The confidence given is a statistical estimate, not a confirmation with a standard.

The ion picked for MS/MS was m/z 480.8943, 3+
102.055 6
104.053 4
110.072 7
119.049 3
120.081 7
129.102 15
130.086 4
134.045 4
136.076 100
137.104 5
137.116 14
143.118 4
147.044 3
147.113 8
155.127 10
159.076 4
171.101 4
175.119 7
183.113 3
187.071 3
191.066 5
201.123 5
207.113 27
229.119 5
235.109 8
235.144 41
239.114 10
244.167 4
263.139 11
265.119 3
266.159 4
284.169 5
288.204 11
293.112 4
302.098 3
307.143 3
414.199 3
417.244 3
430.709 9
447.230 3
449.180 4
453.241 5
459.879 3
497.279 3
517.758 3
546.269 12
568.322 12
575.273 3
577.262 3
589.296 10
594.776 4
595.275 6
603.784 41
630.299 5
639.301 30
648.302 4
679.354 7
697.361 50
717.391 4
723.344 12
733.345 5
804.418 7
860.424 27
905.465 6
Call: YAN[+0.9840]GETSKGDELR
Match probability: 99%
Other candidates: n/a
Modified residues: deamidation on N3; Formula: C59H93N17O25; Calculated monoisotopic mass: 1439.6529 Da; Precursor error: +5.7 ppm; Explained intensity: 47%; Protein match: Zinc finger MYM-type protein 3 (ZMYM3, Q14202); Residues: 1079-1091; Protein's organism: Homo sapiens; Observed mass: 1439.661 Da; Order not shown by the fragments: G9-D10
Peak identities:
m/z 102.06: immonium E
m/z 136.08: immonium Y
m/z 159.08: AN[+0.9840]-CO internal
m/z 175.12: y1
m/z 187.07: AN[+0.9840] internal
m/z 207.11: a2
m/z 235.11: b2
m/z 288.20: y2
m/z 302.10: N[+0.9840]GE internal
m/z 417.24: y3
m/z 453.24: y8++
m/z 517.76: y9++
m/z 546.27: y10++
m/z 589.30: y5
m/z 594.78: y11-H2O++
m/z 595.28: y11-NH3++
m/z 603.78: y11++
m/z 630.30: y12-H2O++
m/z 639.30: y12++
m/z 717.39: y6
m/z 804.42: y7
m/z 905.47: y8

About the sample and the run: The biological material was derived from Homo sapiens. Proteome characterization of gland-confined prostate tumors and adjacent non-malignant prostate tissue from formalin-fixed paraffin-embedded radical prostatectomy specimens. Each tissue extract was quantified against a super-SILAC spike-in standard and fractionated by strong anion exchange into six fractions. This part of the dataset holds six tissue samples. Experimental condition: material: FFPE prostate tissue; extract: whole cell protein extract; method: super-SILAC spike-in, SAX fractionation, Q Exactive. Enzyme: trypsin. Fragmentation: HCD.